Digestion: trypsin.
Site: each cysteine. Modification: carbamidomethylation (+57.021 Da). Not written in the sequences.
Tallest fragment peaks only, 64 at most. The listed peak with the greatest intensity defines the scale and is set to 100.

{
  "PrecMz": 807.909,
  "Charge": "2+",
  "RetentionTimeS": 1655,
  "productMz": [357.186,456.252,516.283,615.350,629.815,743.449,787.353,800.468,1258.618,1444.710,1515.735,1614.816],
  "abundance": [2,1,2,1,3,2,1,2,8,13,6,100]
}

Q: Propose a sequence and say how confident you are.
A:
1. VAWVDDEGKVQVNR 99%

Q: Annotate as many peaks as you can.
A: y4 516.283 | y5 615.350 | y6 743.449 | y7 800.468 | y11 1258.618 | y11 2+ 629.815 | y12 1444.710 | y13 1515.735 | b3 357.186 | b4 456.252